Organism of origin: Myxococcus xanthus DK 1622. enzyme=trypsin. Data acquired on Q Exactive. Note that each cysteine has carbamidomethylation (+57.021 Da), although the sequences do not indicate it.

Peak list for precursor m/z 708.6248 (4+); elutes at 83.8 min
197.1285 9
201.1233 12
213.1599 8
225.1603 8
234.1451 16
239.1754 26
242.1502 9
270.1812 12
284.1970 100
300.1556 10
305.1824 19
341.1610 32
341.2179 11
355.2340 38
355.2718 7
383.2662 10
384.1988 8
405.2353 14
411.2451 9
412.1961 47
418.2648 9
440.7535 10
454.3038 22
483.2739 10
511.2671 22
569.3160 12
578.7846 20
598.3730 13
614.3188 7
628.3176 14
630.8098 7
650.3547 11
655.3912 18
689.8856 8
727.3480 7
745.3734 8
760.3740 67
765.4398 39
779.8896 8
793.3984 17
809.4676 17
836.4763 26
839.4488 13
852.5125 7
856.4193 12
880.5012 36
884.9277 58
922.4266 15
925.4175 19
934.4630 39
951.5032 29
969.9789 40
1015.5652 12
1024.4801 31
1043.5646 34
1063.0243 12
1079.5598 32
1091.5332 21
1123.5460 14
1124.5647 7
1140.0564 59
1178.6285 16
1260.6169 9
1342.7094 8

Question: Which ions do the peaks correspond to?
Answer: 197.13 is int(VP) | 201.12 is y4-NH3(2+) | 213.16 is int(VI) | 234.15 is y2 | 270.18 is int(AVV) | 284.20 is b3 | 305.18 is y3 | 341.16 is int(PGW) | 355.23 is b4 | 383.27 is int(VIAV) | 412.20 is int(PGWA) | 418.26 is y4 | 454.30 is b5 | 511.27 is int(PGWAV) | 630.81 is y11(2+) | 650.35 is y6 | 760.37 is y22(3+) | 793.40 is y23(3+) | 856.42 is y16(2+) | 884.93 is y17(2+) | 925.42 is y8 | 934.46 is y18(2+) | 969.98 is y19(2+) | 1024.48 is y9 | 1063.02 is y20(2+) | 1091.53 is y21(2+) | 1123.55 is y10 | 1140.06 is y22(2+) | 1260.62 is y11

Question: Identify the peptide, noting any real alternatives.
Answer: AVIAVVPGWAVGGGHSLHVVCDMTIASK - 0.99

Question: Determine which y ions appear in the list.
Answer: y2, y3, y4, y6, y8, y9, y10, y11, y16, y17, y18, y19, y20, y21, y22 and y23.